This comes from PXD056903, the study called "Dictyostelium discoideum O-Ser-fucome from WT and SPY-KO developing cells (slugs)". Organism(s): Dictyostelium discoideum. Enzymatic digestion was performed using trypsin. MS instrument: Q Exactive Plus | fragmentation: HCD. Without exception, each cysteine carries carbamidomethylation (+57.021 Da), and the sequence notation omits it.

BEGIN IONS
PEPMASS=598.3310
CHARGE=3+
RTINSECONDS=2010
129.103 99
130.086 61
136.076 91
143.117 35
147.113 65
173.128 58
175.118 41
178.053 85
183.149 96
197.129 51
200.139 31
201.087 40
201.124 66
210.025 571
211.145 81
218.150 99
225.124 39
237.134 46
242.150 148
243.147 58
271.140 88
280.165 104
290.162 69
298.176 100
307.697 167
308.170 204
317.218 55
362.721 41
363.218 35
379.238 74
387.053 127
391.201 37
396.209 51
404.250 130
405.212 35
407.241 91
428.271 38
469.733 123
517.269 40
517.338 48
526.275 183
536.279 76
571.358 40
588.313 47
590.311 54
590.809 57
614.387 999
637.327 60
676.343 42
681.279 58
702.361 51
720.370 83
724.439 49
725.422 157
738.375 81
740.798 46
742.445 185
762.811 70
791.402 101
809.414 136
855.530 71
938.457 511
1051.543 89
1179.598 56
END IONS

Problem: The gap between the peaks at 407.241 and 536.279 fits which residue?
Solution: That is a gap of 129.038, so it matches glutamate (E) (residue mass 129.043).

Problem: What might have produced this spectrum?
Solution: GIHVETTAELQPLSVAK
Certainty: 0.99

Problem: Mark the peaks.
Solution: 614.387 = y6, 938.457 = b9, 308.170 = b3, 742.445 = y7, 526.275 = b10²⁺, 307.697 = y6²⁺, 725.422 = y7-NH3, 242.150 = internal-LQ, 809.414 = b8, 404.250 = y4, 469.733 = b9²⁺, 280.165 = internal-PLS-H2O, 791.402 = b8-H2O, 298.176 = internal-PLS, 129.103 = y1-H2O, 218.150 = y2, 183.149 = internal-PL-CO, 407.241 = b4, 1051.543 = b10, 720.370 = b7-H2O, 211.145 = internal-PL, 738.375 = b7, 536.279 = b5, 855.530 = y8, 290.162 = b3-H2O, 201.124 = y2-NH3, 147.113 = y1, 130.086 = y1-NH3, 637.327 = b6, 590.809 = b11²⁺ M+1, 1179.598 = b11, 317.218 = y3, 590.311 = b11²⁺, 396.209 = b8-H2O²⁺, 724.439 = y7-H2O, 517.338 = y5, 237.134 = internal-HV, 362.721 = y7-H2O²⁺, 517.269 = b10-H2O²⁺, 201.087 = internal-AE, 428.271 = y8²⁺, 363.218 = y7-NH3²⁺, 405.212 = b8²⁺, 143.117 = a2, 200.139 = y2-H2O

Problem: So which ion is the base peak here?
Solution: Ion y6 is the peak at m/z 614.387: the last 6 residues (PLSVAK), charge 1+.